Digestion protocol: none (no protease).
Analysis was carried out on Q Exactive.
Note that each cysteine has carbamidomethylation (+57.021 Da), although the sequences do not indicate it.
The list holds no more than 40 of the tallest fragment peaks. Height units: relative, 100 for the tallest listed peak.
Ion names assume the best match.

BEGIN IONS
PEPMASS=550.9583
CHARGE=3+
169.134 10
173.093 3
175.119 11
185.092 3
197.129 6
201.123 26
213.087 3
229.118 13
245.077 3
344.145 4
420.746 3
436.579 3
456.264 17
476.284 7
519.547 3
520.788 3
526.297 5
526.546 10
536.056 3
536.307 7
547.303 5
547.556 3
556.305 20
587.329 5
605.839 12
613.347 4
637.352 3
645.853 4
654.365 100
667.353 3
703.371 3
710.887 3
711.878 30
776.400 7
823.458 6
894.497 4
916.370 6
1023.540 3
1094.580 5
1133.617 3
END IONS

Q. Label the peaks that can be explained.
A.
int. PV-CO: 169.13
y1: 175.12
int. DP-CO: 185.09
int. PV: 197.13
a2: 201.12
int. DP: 213.09
b2: 229.12
int. ED: 245.08
b3: 344.15
y7++: 420.75
y12+++: 436.58
y8++: 456.26
y9++: 520.79
y10-H2O++: 547.30
y10++: 556.31
y5: 587.33
y11++: 605.84
y12-NH3++: 645.85
y12++: 654.37
y13++: 711.88
y14++: 776.40
y7-NH3: 823.46
y8-NH3: 894.50
y9-NH3: 1023.54
y10-NH3: 1094.58

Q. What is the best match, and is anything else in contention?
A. VEDPVAEAPRPFPAR
ID confidence: 0.99
Alternative assignments: none in contention